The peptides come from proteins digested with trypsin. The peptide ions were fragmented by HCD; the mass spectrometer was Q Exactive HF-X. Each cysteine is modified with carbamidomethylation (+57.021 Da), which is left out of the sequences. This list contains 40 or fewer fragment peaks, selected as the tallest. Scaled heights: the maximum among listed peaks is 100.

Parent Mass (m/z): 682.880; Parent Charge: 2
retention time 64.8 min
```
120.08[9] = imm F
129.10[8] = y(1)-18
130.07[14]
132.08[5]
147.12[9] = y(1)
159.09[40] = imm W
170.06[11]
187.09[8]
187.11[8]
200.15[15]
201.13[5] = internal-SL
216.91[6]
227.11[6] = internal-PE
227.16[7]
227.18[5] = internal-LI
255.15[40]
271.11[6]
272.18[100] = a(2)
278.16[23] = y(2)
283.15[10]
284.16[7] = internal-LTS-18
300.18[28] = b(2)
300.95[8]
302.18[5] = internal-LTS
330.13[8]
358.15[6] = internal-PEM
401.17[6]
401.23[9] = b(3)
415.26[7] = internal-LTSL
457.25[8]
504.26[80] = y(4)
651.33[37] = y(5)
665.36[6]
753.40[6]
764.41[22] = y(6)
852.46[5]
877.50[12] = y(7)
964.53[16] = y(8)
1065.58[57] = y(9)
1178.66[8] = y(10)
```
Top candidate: WLTSLIFPEMK - secure, 99%
PTMs: none
Molecular formula: C66H101N13O16S
Theoretical neutral mass: 1363.7210 Da
Backbone bonds with an ion: 9 of 10
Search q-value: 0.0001
From protein: Penicillin-binding transpeptidase domain-containing protein (BTBSAS_150067, A0A1D2KUQ2)
Location: 146-156
Protein's organism: Brochothrix thermosphacta
Precursor neutral mass: 1363.745 Da
Residues whose order the peaks leave open: P8-E9